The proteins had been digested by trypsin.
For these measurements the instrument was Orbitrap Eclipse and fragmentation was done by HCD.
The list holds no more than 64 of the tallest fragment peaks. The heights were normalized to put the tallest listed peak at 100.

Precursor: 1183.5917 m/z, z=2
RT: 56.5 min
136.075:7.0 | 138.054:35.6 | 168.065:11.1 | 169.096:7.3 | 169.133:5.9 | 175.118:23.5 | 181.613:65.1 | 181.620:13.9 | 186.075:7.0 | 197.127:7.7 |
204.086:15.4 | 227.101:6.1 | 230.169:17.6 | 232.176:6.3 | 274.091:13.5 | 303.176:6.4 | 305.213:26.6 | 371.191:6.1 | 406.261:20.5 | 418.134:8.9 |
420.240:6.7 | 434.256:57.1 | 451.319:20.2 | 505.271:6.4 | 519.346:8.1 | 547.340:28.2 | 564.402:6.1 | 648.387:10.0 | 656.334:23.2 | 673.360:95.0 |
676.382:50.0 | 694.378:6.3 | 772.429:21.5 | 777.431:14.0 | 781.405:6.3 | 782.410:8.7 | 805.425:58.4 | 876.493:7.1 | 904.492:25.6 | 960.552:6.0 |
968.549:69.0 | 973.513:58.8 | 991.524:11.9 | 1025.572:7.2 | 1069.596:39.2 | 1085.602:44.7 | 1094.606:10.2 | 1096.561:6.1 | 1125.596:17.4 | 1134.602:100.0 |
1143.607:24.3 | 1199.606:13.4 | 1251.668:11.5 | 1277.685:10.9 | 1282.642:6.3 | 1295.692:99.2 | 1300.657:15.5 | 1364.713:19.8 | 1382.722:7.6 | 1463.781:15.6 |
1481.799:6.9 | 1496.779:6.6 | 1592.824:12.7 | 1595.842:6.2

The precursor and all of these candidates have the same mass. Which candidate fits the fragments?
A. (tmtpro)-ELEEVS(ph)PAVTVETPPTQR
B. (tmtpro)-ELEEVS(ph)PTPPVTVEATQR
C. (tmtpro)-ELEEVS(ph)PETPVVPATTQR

C - (tmtpro)-ELEEVS(ph)PETPVVPATTQR. Matched b and y fragment ions: 8 for A, 8 for B and 13 for C.

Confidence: 99%
Annotated peaks: 175.12 -> y(1); 303.18 -> y(2); 505.27 -> y(4); 673.36 -> y(6); 772.43 -> y(7); 968.55 -> y(9); 1069.60 -> y(10); 1295.69 -> y(12); 434.26 -> b(1); 547.34 -> b(2); 676.38 -> b(3); 805.43 -> b(4); 904.49 -> b(5); 656.33 -> y(6)-NH3; 1277.69 -> y(12)-H2O; 1364.71 -> y(13)-H3PO4; 1463.78 -> y(14)-H3PO4; 1592.82 -> y(15)-H3PO4; 973.51 -> b(6)-H3PO4; 1199.61 -> b(8)-H3PO4; 1300.66 -> b(9)-H3PO4; 1496.78 -> b(11)-H3PO4; 1595.84 -> b(12)-H3PO4; 406.26 -> a(1); 519.35 -> a(2); 648.39 -> a(3); 777.43 -> a(4); 876.49 -> a(5); 1134.60 -> precursor-H3PO4(2+); 169.10 -> internal PA; 169.13 -> internal PV-CO; 197.13 -> internal PV; 227.10 -> internal PE; 371.19 -> internal PATT; 305.21 -> intact tag